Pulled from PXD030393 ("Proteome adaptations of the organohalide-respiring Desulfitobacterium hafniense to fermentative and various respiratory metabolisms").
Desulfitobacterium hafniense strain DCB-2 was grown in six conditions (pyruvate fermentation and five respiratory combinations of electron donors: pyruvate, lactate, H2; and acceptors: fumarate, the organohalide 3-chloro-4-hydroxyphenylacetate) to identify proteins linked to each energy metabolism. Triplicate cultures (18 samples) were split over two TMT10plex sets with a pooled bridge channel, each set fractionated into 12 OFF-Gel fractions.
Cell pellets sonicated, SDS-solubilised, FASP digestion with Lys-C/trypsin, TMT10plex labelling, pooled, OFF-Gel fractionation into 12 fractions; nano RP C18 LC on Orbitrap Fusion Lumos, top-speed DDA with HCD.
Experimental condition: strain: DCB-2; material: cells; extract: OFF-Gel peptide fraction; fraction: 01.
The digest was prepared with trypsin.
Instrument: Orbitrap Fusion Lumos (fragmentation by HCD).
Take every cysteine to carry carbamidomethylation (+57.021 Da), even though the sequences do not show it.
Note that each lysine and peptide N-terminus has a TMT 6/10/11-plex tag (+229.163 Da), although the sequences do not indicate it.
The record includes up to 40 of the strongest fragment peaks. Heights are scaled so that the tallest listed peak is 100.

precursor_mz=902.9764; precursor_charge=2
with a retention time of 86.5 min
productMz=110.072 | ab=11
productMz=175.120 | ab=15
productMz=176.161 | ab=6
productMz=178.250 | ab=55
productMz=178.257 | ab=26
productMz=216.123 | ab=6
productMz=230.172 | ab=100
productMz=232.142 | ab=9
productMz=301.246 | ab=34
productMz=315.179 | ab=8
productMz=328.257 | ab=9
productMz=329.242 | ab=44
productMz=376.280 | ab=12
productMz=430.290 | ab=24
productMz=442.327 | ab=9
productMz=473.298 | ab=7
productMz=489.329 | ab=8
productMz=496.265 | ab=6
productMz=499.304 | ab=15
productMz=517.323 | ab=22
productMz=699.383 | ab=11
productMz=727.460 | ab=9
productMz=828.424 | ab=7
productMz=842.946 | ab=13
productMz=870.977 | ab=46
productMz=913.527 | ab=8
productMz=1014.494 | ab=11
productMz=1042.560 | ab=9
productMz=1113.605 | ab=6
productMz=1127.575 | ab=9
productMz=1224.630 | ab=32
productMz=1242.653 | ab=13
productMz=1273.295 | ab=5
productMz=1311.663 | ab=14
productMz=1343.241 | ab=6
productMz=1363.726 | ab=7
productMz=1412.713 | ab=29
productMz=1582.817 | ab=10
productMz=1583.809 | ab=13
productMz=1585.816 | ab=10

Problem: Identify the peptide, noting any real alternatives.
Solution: VTSPLGEEAEAIM[+15.9949]GR (confidence 0.99)

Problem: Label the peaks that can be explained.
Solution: 175.120 y1, 232.142 y2, 329.242 b1, 430.290 b2, 517.323 b3, 727.460 b5, 913.527 b7, 1113.605 b9, 1242.653 b10, 315.179 y3-64, 499.304 y5-64, 699.383 y7-64, 828.424 y8-64, 1014.494 y10-64, 1127.575 y11-64, 1311.663 y13-64, 1412.713 y14-64, 1224.630 b10-18, 301.246 a1, 489.329 a3, 870.977 p-64^2+, 230.172 cleaved tag

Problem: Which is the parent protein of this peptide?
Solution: Glycerate kinase (Dhaf_3291, B8G2F9), residues 65 to 79.

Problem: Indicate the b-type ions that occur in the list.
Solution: b1, b2, b3, b5, b7, b9 and b10.

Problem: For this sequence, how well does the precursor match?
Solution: The mass error is +7.9 ppm, as the calculated m/z is 902.9693.